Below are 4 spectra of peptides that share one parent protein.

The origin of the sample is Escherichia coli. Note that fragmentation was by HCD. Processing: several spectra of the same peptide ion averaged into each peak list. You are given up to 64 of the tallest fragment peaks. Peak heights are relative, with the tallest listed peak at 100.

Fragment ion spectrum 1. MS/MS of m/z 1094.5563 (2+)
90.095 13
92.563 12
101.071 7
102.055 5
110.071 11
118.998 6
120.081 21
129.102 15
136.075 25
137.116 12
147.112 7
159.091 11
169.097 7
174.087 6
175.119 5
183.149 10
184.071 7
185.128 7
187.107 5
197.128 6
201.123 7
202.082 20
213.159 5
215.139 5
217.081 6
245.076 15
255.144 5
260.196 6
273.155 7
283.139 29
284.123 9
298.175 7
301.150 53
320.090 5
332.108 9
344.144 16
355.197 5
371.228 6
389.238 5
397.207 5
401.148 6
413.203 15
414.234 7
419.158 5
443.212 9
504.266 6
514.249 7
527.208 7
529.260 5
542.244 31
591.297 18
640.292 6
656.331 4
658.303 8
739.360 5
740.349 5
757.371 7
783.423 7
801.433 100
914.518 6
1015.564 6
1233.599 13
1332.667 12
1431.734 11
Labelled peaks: y1 at 147.112 | y2 at 260.196 | y3 at 389.238 | y4 at 504.266 | y5 at 591.297 | y7 at 801.433 | y8 at 914.518 | y9 at 1015.564 | y11 at 1233.599 | y12 at 1332.667 | y13 at 1431.734 | b2 at 202.082 | b3 at 301.150 | b4 at 414.234 | b5 at 529.260 | b6 at 658.303 | b7 at 757.371 | y1-H2O at 129.102 | y3-H2O at 371.228 | y7-H2O at 783.423 | b2-H2O at 184.071 | b3-H2O at 283.139 | b3-NH3 at 284.123 | b4-NH3 at 397.207 | b6-H2O at 640.292 | b7-H2O at 739.360 | b7-NH3 at 740.349 | a2 at 174.087 | a3 at 273.155 | int SV-H2O at 169.097 | int SV at 187.107 | int TI-H2O at 197.128 | int LS at 201.123 | int VI at 213.159 | int TI at 215.139 | int DT at 217.081 | int DE at 245.076 | int PLS at 298.175 | int CDT at 320.090 | int SDE at 332.108 | int DEV at 344.144 | int PLSD at 413.203 | int VCDT at 419.158 | int DEVV at 443.212 | int PLSDE at 542.244 | E immonium at 102.055
Call: NSVIDEVVVCDTIPLSDEIK
Reliability: secure, 99%

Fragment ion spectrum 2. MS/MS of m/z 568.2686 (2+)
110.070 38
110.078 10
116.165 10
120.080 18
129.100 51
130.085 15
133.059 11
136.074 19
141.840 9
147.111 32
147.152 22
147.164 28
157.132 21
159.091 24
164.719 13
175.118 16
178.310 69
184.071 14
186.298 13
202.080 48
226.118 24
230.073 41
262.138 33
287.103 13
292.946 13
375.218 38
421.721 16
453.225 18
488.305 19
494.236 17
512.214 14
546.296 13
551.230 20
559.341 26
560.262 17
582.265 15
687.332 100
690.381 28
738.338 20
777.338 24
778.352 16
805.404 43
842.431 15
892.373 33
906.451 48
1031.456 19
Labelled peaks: y1 at 147.111 | y2 at 262.138 | y3 at 375.218 | y4 at 488.305 | y5 at 559.341 | y6 at 690.381 | y7 at 805.404 | y8 at 906.451 | b2 at 230.073 | y1-H2O at 129.100 | y1-NH3 at 130.085 | a2 at 202.080
Call: NDTDMAIIDK
Reliability: secure, 99%

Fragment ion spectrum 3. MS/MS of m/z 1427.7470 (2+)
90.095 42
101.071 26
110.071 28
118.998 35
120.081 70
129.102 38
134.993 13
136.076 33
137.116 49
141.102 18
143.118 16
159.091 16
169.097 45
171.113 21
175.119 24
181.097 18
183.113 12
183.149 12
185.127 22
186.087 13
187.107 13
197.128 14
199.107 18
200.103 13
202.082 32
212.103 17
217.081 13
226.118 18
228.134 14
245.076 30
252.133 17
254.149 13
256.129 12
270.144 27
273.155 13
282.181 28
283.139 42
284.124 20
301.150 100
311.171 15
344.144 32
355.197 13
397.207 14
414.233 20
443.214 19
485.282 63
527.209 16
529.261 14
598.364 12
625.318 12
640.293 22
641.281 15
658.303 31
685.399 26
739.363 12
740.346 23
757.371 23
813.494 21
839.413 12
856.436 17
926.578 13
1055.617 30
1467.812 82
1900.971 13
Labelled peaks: y1 at 175.119 | y4 at 485.282 | y5 at 598.364 | y6 at 685.399 | y7 at 813.494 | y8 at 926.578 | y9 at 1055.617 | y13 at 1467.812 | b2 at 202.082 | b3 at 301.150 | b4 at 414.233 | b5 at 529.261 | b6 at 658.303 | b7 at 757.371 | b8 at 856.436 | b3-H2O at 283.139 | b3-NH3 at 284.124 | b4-NH3 at 397.207 | b6-H2O at 640.293 | b6-NH3 at 641.281 | b7-H2O at 739.363 | b7-NH3 at 740.346 | b8-NH3 at 839.413 | a3 at 273.155 | int SV-H2O at 169.097 | int SV at 187.107 | int PN at 212.103 | int DT at 217.081 | int DE at 245.076 | int PNV at 311.171 | int DEV at 344.144 | int DEVV at 443.214
Call: NSVIDEVVVCDTIPLSDEIKSLPNVR
Reliability: secure, 99%

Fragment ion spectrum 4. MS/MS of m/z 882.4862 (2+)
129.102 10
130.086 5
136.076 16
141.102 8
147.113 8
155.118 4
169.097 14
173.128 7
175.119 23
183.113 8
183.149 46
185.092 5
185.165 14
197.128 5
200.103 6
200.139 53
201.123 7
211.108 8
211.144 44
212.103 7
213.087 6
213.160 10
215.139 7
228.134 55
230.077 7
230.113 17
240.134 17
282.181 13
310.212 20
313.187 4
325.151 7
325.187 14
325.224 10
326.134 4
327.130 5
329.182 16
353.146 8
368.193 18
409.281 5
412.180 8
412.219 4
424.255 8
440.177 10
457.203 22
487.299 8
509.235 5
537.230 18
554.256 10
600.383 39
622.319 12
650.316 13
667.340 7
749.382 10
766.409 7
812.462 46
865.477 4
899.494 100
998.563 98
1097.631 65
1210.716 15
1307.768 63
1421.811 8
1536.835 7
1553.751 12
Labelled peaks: y1 at 175.119 | y5 at 487.299 | y6 at 600.383 | y8 at 812.462 | y9 at 899.494 | y10 at 998.563 | y11 at 1097.631 | y12 at 1210.716 | y13 at 1307.768 | y14 at 1421.811 | y15 at 1536.835 | b2 at 228.134 | b4 at 457.203 | b5 at 554.256 | b6 at 667.340 | b7 at 766.409 | b8 at 865.477 | b2-NH3 at 211.108 | b3-H2O at 325.151 | b3-NH3 at 326.134 | b4-NH3 at 440.177 | b5-NH3 at 537.230 | b6-NH3 at 650.316 | b7-NH3 at 749.382 | a2 at 200.139 | int PI-CO at 183.149 | int SP at 185.092 | int IV-CO at 185.165 | int PI at 211.144 | int NP at 212.103 | int PD at 213.087 | int IV at 213.160 | int DN at 230.077 | int PIV at 310.212 | int GGVV at 313.187 | int NPI at 325.187 | int DNP at 327.130 | int PIVV at 409.281 | int NPIV at 424.255
Call: NLDNPIVVSPDIGGVVR
Reliability: secure, 99%

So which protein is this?
Ribose-phosphate pyrophosphokinase (prs, P0A717).

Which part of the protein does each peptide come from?
NLDNPIVVSPDIGGVVR (160-176), NDTDMAIIDK (185-194), NSVIDEVVVCDTIPLSDEIK (263-282), NSVIDEVVVCDTIPLSDEIKSLPNVR (263-288).

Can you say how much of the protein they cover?
53 of 315 amino acid residues (17%).